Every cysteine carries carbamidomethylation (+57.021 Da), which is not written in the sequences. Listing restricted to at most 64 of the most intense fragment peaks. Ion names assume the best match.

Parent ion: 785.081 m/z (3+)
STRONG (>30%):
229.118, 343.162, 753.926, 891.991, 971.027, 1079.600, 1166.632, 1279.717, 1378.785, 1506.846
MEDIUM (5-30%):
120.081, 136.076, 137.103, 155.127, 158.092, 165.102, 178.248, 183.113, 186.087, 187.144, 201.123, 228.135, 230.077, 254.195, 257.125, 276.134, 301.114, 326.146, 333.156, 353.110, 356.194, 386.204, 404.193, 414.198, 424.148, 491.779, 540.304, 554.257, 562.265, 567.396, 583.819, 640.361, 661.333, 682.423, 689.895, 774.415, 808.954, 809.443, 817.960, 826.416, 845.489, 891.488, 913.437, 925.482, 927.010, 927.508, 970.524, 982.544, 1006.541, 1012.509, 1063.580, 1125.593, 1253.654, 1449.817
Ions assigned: y1 +K[+8.0142] 155.127; y2 +V 254.195; y5 +SLL 567.396; y6 +D 682.423; y7 +Y 845.489; y8 +H 982.544; y8^2+ 491.779; y9 +P 1079.600; y9^2+ 540.304; y10 +S 1166.632; y10^2+ 583.819; y11 +I 1279.717; y11^2+ 640.361; y12 +V 1378.785; y12^2+ 689.895; y13 +A 1449.817; y14 +G 1506.846; y14^2+ 753.926; y15^2+ +Q 817.960; y16^2+ +F 891.488; y17^2+ +A 927.010; y18^2+ +S 970.524; b2 +LD 229.118; b3 +N 343.162; b4 +A 414.198; y15-H2O^2+ 808.954; y15-NH3^2+ 809.443; b6-H2O 554.257; a2 201.123; a4 386.204; int(NA-CO) 158.092; int(NA) 186.087; int(GAV) 228.135; int(DN) 230.077; int(QGA) 257.125; int(FQ) 276.134; int(DNA) 301.114; int(FQG) 333.156; int(QGAV) 356.194; int(AFQG) 404.193; immonium F 120.081; immonium Y 136.076; y16^2+ isotope 891.991; y17^2+ isotope 927.508; y18^2+ isotope 971.027
Likeliest peptide: LDNASAFQGAVISPHYDSLLVK[+8.0142]
Confidence: 99%
Mods: a heavy SILAC label on K22; Matched intensity: 84%; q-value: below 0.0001; Protein: Pyruvate carboxylase, mitochondrial (PC, P11498); Order taken from the database: L1-D2, S18-L20

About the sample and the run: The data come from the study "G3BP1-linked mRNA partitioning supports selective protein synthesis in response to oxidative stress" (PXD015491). Sample source (organism): Homo sapiens. The sample: strain: PC-3; material: cells; extract: streptavidin pull-down of APEX-biotinylated proteins; silac mix: light empty-vector APEX control and heavy APEX-G3BP1. For digestion, trypsin was used. Fragment spectra were generated by HCD and measured on Orbitrap Fusion Lumos.